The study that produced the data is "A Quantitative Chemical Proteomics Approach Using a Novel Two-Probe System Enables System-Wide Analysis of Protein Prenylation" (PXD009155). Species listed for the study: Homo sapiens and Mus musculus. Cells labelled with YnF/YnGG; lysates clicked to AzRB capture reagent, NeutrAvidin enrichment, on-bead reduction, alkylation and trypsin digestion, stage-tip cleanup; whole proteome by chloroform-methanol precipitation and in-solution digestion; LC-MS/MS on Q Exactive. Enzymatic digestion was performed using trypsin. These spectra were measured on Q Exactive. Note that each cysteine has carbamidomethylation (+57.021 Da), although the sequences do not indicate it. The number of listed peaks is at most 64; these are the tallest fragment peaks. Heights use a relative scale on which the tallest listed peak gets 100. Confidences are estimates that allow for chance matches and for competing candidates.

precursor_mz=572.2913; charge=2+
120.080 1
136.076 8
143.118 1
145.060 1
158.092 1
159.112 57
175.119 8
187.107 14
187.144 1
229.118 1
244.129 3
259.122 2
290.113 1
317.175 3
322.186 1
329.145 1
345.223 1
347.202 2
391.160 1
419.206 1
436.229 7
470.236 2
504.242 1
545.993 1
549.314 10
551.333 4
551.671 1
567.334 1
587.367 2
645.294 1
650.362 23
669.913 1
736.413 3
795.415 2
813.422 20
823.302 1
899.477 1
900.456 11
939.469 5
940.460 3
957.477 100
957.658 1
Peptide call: SVGSYTINFR (prob. 0.99)
PTMs: none | Chemical formula: C51H78N14O16 | Theoretical neutral mass: 1142.5720 Da | Share of listed intensity explained: 88% | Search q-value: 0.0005 | From protein: Zinc finger CCCH-type antiviral protein 1 (ZC3HAV1, Q7Z2W4) | Protein's organism: Homo sapiens | Observed mass: 1142.568 Da | Residues whose order the peaks leave open: S1-V2
Ion assignments:
| m/z | ion |
|---|---|
| 957.477 | y8 |
| 159.112 | a2 |
| 650.362 | y5 |
| 813.422 | y6 |
| 187.107 | b2 |
| 900.456 | y7 |
| 549.314 | y4 |
| 175.119 | y1 |
| 136.076 | Y immonium |
| 436.229 | y3 |
| 939.469 | y8-H2O |
| 244.129 | b3 |
| 470.236 | y8-H2O++ |
| 795.415 | y6-H2O |
| 322.186 | y2 |
| 120.080 | F immonium |
| 419.206 | y3-NH3 |
| 145.060 | int(GS) |
| 158.092 | y1-NH3 |